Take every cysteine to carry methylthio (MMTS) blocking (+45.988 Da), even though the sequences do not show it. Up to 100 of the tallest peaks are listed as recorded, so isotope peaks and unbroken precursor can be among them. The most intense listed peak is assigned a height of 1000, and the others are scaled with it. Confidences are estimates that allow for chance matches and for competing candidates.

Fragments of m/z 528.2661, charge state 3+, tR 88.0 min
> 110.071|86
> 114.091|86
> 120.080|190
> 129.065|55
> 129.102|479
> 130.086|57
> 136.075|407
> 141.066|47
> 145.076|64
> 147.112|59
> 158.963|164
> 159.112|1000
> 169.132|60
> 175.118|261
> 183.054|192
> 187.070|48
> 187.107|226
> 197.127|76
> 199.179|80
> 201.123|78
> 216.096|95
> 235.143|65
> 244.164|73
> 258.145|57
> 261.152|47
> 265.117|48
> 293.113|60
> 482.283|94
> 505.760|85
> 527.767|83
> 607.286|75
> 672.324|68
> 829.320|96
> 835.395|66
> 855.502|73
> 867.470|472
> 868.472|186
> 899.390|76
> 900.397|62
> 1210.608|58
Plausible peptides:
- SVADDDLGSLQGHIR (very likely)
PTMs: none
Calculated monoisotopic mass: 1581.7747 Da
Mass error: +1.1 ppm
Explained intensity: 45%
Bond coverage: 6 of 14
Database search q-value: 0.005
Observed mass: 1581.776 Da
Peak assignments: 110.071 = Imm-H; 159.112 = a2; 175.118 = y1; 187.070 = int(AD); 187.107 = b2; 201.123 = int(SL); 258.145 = b3; 482.283 = y4; 867.470 = y8; 868.472 = y8+i; 1210.608 = y11

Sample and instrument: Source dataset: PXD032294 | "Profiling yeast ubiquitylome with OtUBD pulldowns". The specimen is from Saccharomyces cerevisiae. Sample conditions: material: whole cell lysate, affinity pulldown eluate; medium: YPD; time: mid-exponential phase. Digest: trypsin. Spectra from Q Exactive.